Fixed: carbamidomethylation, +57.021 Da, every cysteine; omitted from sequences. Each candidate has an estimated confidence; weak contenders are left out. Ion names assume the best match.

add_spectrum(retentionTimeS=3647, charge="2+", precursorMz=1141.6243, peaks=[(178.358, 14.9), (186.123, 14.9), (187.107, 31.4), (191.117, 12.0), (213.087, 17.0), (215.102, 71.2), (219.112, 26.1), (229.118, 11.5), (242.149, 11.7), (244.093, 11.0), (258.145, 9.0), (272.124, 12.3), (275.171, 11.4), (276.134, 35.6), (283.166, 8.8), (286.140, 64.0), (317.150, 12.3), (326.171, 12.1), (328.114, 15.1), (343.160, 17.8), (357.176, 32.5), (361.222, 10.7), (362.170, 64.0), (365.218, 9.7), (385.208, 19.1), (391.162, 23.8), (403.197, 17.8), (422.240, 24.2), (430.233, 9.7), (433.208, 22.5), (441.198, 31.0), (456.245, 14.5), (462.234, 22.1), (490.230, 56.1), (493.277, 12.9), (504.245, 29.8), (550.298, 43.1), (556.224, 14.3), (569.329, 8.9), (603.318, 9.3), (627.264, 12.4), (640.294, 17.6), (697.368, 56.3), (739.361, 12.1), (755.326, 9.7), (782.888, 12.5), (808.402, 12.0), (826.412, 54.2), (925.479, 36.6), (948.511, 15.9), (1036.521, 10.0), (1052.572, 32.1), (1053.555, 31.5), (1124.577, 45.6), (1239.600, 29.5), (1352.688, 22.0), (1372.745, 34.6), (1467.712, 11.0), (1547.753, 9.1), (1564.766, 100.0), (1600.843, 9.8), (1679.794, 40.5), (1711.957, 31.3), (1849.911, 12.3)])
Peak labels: 365.22: y3 +AFK, 948.51: y9, 1372.75: y13, 1600.84: y15 +NN, 242.15: b3 +AIG, 456.25: b5 +VD, 569.33: b6 +L
Likeliest peptide: AIGVDLLNNPDLVANDAVIAFK (prob. 90%)
Modified residues: none | Elemental formula: C103H168N26O32 | Theoretical neutral mass: 2281.2318 Da | Precursor mass error: +1.0 ppm | Stretches of unproven order: A1-G3, V4-D5, P10-V13, A14-I19, A20-K22
Further peaks fit a co-eluting peptide: DVFAGIDPDLDAQVEFGAFQK, 2+, precursor 1141.55. Ions: 215.10: b2, 275.17: y2, 362.17: b3, 422.24: y3, 433.21: b4, 490.23: b5, 493.28: y4, 550.30: y5, 697.37: y6, 826.41: y7, 925.48: y8, 1124.58: y10, 1239.60: y11, 1352.69: y12, 1467.71: y13, 1564.77: y14, 1679.79: y15

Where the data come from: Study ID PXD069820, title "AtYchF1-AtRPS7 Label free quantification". The biological material was derived from Arabidopsis thaliana. Recorded for this sample: material: whole seedlings; time: 11 days old. enzyme=trypsin. Instrument = Orbitrap Fusion Lumos; fragmentation = HCD.